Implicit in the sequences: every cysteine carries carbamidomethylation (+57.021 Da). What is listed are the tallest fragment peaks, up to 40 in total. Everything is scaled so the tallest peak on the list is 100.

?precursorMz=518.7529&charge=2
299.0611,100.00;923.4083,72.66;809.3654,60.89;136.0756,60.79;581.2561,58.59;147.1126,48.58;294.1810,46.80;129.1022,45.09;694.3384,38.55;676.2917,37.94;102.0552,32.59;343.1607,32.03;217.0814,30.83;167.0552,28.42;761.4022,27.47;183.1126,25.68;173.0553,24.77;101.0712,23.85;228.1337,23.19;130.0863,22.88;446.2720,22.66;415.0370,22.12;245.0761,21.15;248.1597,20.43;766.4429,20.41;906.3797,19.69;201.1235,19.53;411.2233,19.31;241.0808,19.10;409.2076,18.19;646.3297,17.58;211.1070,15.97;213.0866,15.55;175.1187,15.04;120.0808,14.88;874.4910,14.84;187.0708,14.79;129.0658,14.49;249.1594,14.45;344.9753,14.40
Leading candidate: INDLGDDFK [very strong, 99%]
Chemical formula: C45H69N11O17
Mass error: +3.8 ppm
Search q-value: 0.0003
From protein: Uncharacterized protein (AXG93_684s1410, A0A176W8C0)
Location: 232-240
Organism: Marchantia polymorpha
Explained peaks: y1+ +K at 147.1126 | y2+ +F at 294.1810 | y3+ +D at 409.2076 | y5+ +GD at 581.2561 | y6+ +L at 694.3384 | y7+ +D at 809.3654 | y8+ +N at 923.4083 | b2+ +IN at 228.1337 | b3+ +D at 343.1607 | y1-H2O+ at 129.1022 | y1-NH3+ at 130.0863 | y8-NH3+ at 906.3797 | b2-NH3+ at 211.1070 | imm(F) at 120.0808

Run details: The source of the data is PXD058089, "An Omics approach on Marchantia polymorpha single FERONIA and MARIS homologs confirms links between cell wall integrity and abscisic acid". The sample was obtained from Marchantia polymorpha. Recorded for this sample: run type: fraction series; material: thallus with rhizoids; pooled conditions: Tak-1, Tak-2, Mpfer-1, Mpmri-1; extract: strong cation exchange fractionation; fraction: SCX fraction 5. Peptides were produced with trypsin as the protease. Spectra were acquired by HCD fragmentation; the instrument was Q Exactive Plus.